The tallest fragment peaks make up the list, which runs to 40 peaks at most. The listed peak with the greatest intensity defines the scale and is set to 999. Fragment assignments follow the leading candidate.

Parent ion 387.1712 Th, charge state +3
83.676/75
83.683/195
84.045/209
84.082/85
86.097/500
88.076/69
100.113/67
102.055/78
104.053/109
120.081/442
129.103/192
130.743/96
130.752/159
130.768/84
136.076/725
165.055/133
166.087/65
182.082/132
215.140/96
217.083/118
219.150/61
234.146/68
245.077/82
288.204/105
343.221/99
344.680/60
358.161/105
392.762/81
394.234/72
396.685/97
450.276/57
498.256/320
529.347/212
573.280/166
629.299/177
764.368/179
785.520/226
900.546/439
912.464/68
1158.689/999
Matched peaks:
136.076,immonium Y
120.081,immonium F
498.256,b4
84.045,immonium E-H2O
629.299,b5
182.082,y1
104.053,immonium M
396.685,b6 2+
102.055,immonium E
Suggested sequence: GRFHMYEGY
Reliability: confident, 99%
Modifications: none
Formula: C53H70N14O14S
Bond coverage: 4 of 8
From protein: Purine nucleoside phosphorylase (PNP, P00491)

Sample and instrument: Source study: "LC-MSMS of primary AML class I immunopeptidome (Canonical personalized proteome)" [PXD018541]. Organism: Homo sapiens. Conditions of this sample: material: xenograft tumor from NSG mouse; clinical group: acute myeloid leukemia; extract: MHC class I peptides. The peptides under study were measured in the absence of a protease digestion step. MS/MS acquired on Q Exactive HF.